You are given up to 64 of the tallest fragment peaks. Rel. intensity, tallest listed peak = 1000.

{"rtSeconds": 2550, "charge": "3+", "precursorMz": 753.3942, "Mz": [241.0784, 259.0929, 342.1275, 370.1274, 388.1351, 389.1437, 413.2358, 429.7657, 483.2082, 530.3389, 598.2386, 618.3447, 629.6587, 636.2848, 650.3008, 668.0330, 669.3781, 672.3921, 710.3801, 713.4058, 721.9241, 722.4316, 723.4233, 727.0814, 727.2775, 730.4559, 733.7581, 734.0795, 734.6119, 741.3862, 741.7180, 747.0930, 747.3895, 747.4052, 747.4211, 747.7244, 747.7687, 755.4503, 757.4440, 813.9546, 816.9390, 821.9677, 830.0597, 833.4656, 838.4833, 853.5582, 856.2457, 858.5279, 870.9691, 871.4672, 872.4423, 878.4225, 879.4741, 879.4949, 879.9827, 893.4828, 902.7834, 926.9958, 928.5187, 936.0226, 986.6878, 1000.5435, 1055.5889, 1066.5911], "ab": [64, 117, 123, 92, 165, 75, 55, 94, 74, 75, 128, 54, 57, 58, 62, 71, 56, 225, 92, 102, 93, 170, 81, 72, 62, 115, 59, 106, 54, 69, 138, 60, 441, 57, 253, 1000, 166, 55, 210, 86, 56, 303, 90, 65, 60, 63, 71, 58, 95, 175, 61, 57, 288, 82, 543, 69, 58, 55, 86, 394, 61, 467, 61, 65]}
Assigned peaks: 530.3389 is y4, 730.4559 is y6 +SI, 429.7657 is y7^2+ +Q, 672.3921 is y11^2+, 721.9241 is y12^2+ +V, 757.4440 is y13^2+ +A, 821.9677 is y14^2+ +E, 879.4741 is y15^2+ +D, 936.0226 is y16^2+ +L, 1000.5435 is y17^2+ +E, 710.3801 is y18^3+ +E, 259.0929 is b2 +EE, 388.1351 is b3 +E, 713.4058 is y12-NH3^2+, 870.9691 is y15-NH3^2+, 241.0784 is b2-H2O, 370.1274 is b3-H2O, 483.2082 is b4-H2O, 598.2386 is b5-H2O, 727.2775 is b6-H2O, 747.3895 is prec-H2O^3+, 747.7244 is prec-NH3^3+, 871.4672 is y15-NH3^2+ 13C, 879.9827 is y15^2+ 13C
First choice: EEELDEAVERSLQSILRKN
Confidence: near certain
PTMs: none | Formula: C94H160N28O36 | Precursor mass error: +2.6 ppm | Share of listed intensity explained: 63% | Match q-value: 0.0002 | Source protein: Neuroendocrine convertase 2 (Pcsk2, P21661) | Precursor neutral mass: 2257.161 Da | Order not fixed by the main ion series: E9-L12, S14-I15, L16-N19

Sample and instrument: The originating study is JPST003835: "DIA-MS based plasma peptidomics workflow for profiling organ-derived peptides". Sample organism: Mus musculus. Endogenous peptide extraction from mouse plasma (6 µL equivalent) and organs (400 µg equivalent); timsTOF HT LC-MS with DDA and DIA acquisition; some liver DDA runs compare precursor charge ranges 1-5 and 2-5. Sample details: material: pancreas; extract: endogenous peptide extract. The analysis was done without digesting the sample with a protease. Spectra were acquired on timsTOF HT.